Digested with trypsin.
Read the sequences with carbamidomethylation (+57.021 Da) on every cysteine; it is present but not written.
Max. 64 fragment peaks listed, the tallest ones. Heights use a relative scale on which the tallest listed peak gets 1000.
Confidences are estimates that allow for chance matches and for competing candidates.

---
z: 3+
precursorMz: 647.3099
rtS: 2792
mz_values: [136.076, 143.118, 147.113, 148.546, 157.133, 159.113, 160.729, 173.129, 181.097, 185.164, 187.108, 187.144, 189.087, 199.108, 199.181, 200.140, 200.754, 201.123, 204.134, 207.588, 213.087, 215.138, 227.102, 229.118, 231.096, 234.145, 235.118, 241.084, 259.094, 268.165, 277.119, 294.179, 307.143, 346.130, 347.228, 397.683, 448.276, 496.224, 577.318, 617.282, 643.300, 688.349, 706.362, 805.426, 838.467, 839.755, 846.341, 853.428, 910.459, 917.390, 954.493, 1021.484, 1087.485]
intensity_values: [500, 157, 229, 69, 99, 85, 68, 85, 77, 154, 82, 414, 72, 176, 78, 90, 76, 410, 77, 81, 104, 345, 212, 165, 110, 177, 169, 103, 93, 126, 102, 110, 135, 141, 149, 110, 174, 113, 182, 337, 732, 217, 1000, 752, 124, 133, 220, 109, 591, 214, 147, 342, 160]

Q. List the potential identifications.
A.
1. HPFNFPLGLANDYCFK	99%

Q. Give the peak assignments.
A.
y1 147.11
y2 294.18
y4 617.28
y6 846.34
y7 917.39
y9 1087.49
b2 235.12
b4 496.22
b5 643.30
b7 853.43
b8 910.46
int PLG 268.17
imm(Y) 136.08

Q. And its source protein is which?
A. Cytosine-specific methyltransferase (HPKE_12830, A0A7G1HNX1, Helicobacter pylori), residues 170 to 185; the same sequence is also encoded elsewhere (other genes: 4).

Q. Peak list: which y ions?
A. y1, y2, y4, y6, y7 and y9.